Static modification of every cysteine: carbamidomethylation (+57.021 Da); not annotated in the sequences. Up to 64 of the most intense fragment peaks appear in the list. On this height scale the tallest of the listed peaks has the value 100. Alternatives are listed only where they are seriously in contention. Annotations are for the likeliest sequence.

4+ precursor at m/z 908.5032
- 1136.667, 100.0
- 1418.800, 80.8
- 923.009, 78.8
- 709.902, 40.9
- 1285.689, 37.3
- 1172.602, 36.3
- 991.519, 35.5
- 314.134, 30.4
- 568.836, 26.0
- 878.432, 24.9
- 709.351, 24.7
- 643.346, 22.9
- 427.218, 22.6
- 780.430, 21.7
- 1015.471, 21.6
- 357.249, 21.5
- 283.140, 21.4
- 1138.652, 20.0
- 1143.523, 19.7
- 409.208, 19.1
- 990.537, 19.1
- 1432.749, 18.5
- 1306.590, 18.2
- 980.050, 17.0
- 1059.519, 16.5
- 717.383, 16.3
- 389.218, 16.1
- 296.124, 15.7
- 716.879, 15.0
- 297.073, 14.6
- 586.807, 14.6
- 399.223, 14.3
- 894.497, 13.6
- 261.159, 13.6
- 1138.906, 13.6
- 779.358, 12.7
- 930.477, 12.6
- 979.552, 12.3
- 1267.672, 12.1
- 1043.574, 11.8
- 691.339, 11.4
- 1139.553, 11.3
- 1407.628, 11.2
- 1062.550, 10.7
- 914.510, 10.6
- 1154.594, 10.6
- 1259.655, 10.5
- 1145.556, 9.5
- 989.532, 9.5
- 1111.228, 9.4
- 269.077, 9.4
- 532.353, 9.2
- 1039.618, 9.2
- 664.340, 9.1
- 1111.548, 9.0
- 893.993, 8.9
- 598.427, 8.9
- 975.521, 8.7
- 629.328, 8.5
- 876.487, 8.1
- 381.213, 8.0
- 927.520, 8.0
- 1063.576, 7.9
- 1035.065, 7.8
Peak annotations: 357.25 [y3 +PIK] | 598.43 [y5 +IK] | 1039.62 [y9] | 1136.67 [y10 +P] | 568.84 [y10++] | 1418.80 [y13 +PGQ] | 709.90 [y13++] | 923.01 [y17++] | 979.55 [y18++ +L] | 1043.57 [y19++ +Q] | 1063.58 [y28+++] | 930.48 [b8] | 1059.52 [b9 +E] | 1172.60 [b10 +L] | 586.81 [b10++] | 1285.69 [b11 +L] | 643.35 [b11++] | 1432.75 [b12 +F] | 716.88 [b12++] | 893.99 [b15++ +LQL] | 1035.07 [y19-NH3++] | 1154.59 [b10-H2O] | 1267.67 [b11-H2O] | 991.52 [b17-NH3++] | 261.16 [int. LF] | 283.14 [int. PGQ] | 296.12 [int. PDT-H2O] | 314.13 [int. PDT] | 389.22 [int. FLQ] | 427.22 [int. LPDT] | 717.38 [b12++ 13C] | 894.50 [b15++ 13C] | 980.05 [y18++ 13C]
Call: ELSLTKEEELLFLQLPDTLPGQPPTQDIKPIK, 90%
Mods: none
Molecular formula: C166H272N38O52
Calculated monoisotopic mass: 3629.9808 Da
Mass error: +0.8 ppm
Species: Homo sapiens
Observed mass: 3629.984 Da
Residues whose order the peaks leave open: E1-L4, T5-E8, P16-L19, P20-Q22, P24-D27, I28-K29, P30-K32

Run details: Species: Homo sapiens. The sample: method: label-free. Proteins were proteolysed with trypsin. Fragmentation: HCD.